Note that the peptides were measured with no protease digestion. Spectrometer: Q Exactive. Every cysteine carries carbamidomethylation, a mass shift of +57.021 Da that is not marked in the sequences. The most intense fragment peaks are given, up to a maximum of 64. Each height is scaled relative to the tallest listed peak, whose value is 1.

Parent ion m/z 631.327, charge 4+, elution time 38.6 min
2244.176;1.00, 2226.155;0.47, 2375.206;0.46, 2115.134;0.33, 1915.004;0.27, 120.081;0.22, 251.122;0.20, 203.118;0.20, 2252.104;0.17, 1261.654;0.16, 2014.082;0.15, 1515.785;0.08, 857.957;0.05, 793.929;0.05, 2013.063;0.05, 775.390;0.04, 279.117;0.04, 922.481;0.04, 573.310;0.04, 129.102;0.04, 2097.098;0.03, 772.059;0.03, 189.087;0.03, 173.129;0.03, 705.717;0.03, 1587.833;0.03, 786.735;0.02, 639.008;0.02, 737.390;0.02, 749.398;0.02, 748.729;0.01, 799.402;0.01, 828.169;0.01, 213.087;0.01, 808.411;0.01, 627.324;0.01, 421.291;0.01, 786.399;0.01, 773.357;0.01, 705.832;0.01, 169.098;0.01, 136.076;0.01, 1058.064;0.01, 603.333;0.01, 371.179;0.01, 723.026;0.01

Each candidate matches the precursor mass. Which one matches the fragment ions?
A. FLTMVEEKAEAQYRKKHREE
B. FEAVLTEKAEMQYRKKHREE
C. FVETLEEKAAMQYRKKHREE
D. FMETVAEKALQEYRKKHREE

D, i.e. FMETVAEKALQEYRKKHREE. In terms of matched b and y ions, the counts are 4 for A, 3 for B, 3 for C and 16 for D.

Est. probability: 0.99
Assignments: immonium F 120.081, immonium Y 136.076, a2 251.122, b2 279.117, y8^2+ 573.310, y15^3+ 639.008, y17^3+ 705.717, y18^3+ 748.729, b18^3+ 749.398, y12^2+ 793.929, y13^2+ 857.957, y14^2+ 922.481, y17^2+ 1058.064, y11 1515.785, y15 1915.004, y16 2014.082, y17-18 2097.098, y17 2115.134, y18-18 2226.155, y18 2244.176, b19 2375.206